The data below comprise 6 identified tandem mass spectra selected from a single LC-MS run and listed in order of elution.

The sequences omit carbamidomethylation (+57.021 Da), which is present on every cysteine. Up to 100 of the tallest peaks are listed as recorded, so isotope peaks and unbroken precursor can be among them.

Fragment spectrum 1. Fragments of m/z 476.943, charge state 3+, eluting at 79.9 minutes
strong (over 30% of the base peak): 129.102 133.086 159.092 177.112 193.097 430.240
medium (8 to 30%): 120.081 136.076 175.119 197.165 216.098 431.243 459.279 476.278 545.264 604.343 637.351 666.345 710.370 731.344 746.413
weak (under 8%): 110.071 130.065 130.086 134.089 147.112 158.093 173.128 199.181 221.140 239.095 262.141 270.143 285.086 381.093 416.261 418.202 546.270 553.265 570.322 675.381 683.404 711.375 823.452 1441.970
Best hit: KAQELLAASTQIR - highly likely
Modified residues: none
Calculated mass: 1427.8096 Da
Assigned peaks: y5 (604.343), y1 (175.119), y7 (746.413), b5 (570.322), y6 (675.381), b6 (683.404), y1-NH3 (158.093), y3 (416.261)

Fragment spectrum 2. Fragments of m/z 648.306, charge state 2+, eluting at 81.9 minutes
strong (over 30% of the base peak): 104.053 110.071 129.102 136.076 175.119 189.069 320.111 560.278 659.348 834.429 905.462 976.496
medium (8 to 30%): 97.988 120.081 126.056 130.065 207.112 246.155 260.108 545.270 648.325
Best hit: MGMAASVDASSIR - highly likely
Modified residues: none
Calculated mass: 1294.6010 Da
Protein's organism: Caenorhabditis elegans
Assigned peaks: Imm-M (104.053), y8 (834.429), y9 (905.462), b3 (320.111), b2 (189.069), y1 (175.119), y10 (976.496), internal-GMA (260.108), y11-H2O(2+) (545.270)

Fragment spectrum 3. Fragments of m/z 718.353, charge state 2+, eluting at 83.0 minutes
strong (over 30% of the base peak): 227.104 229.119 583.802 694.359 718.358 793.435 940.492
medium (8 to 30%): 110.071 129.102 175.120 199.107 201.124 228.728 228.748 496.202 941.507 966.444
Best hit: [Gln->pyro-Glu]-QSAPEFVNYNKR - highly likely
Modified residues: cyclisation to pyroglutamate on the N-terminus
Calculated mass: 1434.6892 Da
Protein's organism: Caenorhabditis elegans
Assigned peaks: internal-PE (227.104), y9(2+) (583.802), y6 (793.435), y7 (940.492), y5 (694.359), b5 (496.202), y1 (175.120), internal-PE-CO (199.107)

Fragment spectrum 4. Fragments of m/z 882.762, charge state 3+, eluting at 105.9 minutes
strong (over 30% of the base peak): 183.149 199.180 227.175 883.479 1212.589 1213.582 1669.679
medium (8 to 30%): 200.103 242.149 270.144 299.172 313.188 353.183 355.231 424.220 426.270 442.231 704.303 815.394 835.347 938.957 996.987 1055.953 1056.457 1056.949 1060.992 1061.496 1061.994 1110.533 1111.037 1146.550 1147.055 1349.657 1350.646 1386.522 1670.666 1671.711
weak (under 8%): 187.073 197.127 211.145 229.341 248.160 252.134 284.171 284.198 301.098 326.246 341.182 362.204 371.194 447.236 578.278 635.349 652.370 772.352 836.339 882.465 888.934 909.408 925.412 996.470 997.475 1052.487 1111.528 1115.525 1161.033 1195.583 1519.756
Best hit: IIVPLPTATAPSVGECDGEYEYHK - highly likely
Modified residues: only the fixed ones
Calculated mass: 2645.2683 Da
Protein's organism: Caenorhabditis elegans
Assigned peaks: b2 (227.175), a2 (199.180), y14 (1669.679), y19(2+) (1055.953), y11 (1386.522), y14(2+) (835.347), y19(2+) iso1 (1056.457), internal-PTATA (442.231), internal-PTA (270.144), y19(2+) iso2 (1056.949), b3 (326.246), y2 (284.171), y3 (447.236), y7 (925.412), y21(2+) (1161.033), internal-PTA-H2O (252.134), internal-ATAP (341.182), internal-PTAT (371.194)

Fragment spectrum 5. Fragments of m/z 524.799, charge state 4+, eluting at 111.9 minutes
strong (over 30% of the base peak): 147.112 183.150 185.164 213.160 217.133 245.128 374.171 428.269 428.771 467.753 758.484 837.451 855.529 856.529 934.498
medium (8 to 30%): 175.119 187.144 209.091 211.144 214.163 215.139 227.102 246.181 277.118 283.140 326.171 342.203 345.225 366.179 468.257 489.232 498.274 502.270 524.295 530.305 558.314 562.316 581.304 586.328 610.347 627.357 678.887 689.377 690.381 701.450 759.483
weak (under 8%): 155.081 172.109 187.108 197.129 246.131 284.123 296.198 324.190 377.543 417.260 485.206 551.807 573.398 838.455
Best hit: [Acetyl]-ALPIKFHEHLQLPNAGIR - highly likely
Modified residues: acetylation on the N-terminus
Calculated mass: 2095.1691 Da
Protein's organism: Caenorhabditis elegans
Assigned peaks: y6 (627.357), y5 (530.305), y1 (175.119), y3 (345.225), a3 (296.198), b3 (324.190)

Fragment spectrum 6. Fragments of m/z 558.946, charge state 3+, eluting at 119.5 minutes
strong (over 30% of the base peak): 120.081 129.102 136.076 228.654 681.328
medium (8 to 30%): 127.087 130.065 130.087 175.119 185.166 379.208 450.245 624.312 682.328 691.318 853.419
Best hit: QFNFTAITAGSSAFGR - highly likely
Modified residues: none
Calculated mass: 1673.8162 Da
Protein's organism: Caenorhabditis elegans
Assigned peaks: y7 (681.328), Imm-F (120.081), y9 (853.419), y7 iso1 (682.328), b6-H2O (691.318), y3 (379.208), y6 (624.312), y4 (450.245), y1 (175.119)

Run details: The specimen is from Caenorhabditis elegans. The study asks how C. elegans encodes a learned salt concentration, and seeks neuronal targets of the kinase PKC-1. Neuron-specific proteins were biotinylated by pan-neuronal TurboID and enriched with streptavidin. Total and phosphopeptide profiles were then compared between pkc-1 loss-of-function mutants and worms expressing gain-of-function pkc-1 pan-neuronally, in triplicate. Experimental condition: material: whole animals, neuronal proteins labelled by TurboID; genotype: pan-neuronal pkc-1(A160E) gain of function; pan-neuronal TurboID; time: young adult; extract: streptavidin-enriched proteins, total peptides. The proteins had been digested by trypsin. The measurements used Q Exactive HF as the mass spectrometer and HCD for fragmentation.